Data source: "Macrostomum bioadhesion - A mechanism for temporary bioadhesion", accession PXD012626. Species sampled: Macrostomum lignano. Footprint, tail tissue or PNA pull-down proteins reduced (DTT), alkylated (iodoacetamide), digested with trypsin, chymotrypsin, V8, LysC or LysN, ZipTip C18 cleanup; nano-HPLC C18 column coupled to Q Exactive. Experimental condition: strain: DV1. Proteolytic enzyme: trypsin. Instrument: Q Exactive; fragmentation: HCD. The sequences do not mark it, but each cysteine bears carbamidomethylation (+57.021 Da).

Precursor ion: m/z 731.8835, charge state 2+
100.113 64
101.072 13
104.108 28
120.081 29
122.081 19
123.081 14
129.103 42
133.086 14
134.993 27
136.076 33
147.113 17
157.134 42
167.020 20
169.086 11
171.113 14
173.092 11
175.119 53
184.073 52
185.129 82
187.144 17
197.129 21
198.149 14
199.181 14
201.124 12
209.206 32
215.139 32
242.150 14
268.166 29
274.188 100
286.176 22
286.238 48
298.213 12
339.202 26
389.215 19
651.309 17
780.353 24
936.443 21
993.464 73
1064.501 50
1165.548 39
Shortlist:
- LALTAGGVEFDDVR - 99%
Modified residues: none; Formula: C64H103N17O22; Explained intensity: 57%; Bond coverage: 10 of 13; Measured neutral mass: 1461.752 Da; Stretches of unproven order: L1-A2, G7-V8, F10-D11
Fragment ions: 175.119 is y1, 274.188 is y2, 389.215 is y3, 651.309 is y5, 780.353 is y6, 936.443 is y8, 993.464 is y9, 1064.501 is y10, 1165.548 is y11, 185.129 is b2, 298.213 is b3, 157.134 is a2, 173.092 is int(TA), 187.144 is int(LT-CO), 197.129 is int(LT-H2O), 215.139 is int(LT), 268.166 is int(ALT-H2O), 286.176 is int(ALT), 120.081 is immonium F